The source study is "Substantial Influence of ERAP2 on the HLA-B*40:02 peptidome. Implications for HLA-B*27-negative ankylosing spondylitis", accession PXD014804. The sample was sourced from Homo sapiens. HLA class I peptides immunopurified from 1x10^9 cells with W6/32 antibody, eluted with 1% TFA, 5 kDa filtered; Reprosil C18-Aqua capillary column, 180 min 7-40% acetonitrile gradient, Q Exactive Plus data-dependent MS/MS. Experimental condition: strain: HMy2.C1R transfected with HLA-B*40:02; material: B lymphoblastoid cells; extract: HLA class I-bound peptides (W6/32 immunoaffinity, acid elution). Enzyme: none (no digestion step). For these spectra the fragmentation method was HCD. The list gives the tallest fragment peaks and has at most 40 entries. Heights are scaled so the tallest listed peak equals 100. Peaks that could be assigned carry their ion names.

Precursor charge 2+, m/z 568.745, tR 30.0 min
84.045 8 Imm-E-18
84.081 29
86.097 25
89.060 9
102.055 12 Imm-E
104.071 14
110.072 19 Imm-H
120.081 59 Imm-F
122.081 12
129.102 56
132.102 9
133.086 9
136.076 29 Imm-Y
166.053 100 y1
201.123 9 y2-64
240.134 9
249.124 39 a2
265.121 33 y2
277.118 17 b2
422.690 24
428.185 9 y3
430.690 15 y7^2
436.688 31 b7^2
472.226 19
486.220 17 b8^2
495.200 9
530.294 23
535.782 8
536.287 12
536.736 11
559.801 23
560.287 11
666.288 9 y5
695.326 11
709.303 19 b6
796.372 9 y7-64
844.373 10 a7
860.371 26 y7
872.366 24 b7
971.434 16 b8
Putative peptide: FEGHTHYVM[Oxidation] (prob. 0.99)
Mods: oxidation on M9
Calculated mass: 1135.4757 Da
Matched intensity: 61%
Bonds covered: 5 of 8
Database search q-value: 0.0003
From protein: Coatomer subunit beta' (COPB2, P35606)
Organism: Homo sapiens
Neutral mass: 1135.475 Da
Residues whose order the peaks leave open: F1-E2, G3-H4, T5-H6